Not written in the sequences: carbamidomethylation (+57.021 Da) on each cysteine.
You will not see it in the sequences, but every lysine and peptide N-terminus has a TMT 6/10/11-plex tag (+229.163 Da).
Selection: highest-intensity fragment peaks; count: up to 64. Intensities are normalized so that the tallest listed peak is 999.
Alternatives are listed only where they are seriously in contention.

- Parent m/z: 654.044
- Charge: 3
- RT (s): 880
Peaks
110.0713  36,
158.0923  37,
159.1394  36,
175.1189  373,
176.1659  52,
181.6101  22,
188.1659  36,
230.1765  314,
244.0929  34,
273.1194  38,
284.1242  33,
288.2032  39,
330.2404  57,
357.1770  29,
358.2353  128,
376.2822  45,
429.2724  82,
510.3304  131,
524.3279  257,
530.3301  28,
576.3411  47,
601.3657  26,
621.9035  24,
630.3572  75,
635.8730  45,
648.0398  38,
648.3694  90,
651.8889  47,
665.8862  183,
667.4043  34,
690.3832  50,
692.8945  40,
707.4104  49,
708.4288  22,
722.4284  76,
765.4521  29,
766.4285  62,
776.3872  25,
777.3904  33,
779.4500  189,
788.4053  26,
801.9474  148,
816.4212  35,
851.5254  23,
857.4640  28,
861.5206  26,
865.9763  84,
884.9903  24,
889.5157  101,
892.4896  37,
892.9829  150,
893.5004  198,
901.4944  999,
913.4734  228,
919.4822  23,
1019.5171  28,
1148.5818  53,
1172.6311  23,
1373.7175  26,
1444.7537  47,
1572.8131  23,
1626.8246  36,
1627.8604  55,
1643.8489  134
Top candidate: QAFNKPGELNIDR, secure
Mods: only the fixed ones
Formula: C81[13C]8H144N22[15N]2O25
Calculated mass: 1959.0944 Da
Explained intensity: 47%
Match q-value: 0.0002
Taxon: Escherichia coli
Stretches of unproven order: I11-D12
Peak labels: 175.1189 y1 | 524.3279 b5^2+ | 913.4734 y8 | 893.5004 b12^2+ | 779.4500 b10^2+ | 665.8862 b8^2+ | 801.9474 y12^2+ | 358.2353 b1 | 648.3694 parent-NH3^3+ | 429.2724 b2 | 722.4284 b9^2+ | 630.3572 y5 | 766.4285 y11^2+ | 330.2404 a1 | 690.3832 b4 | 576.3411 b3 | 635.8730 y9^2+ | 692.8945 y10^2+ | 648.0398 parent-H2O^3+ | 273.1194 y2-NH3 | 158.0923 y1-NH3 | 816.4212 y7 | 284.1242 internal PGE | 357.1770 internal ELN | 601.3657 b7^2+ | 884.9903 b12-NH3^2+

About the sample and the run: The sample was taken from Escherichia coli. Experimental condition: strain: DH5-alpha; material: cell lysate digest; medium: LB broth. For digestion, trypsin was used. Data were collected with HCD fragmentation on Orbitrap Fusion.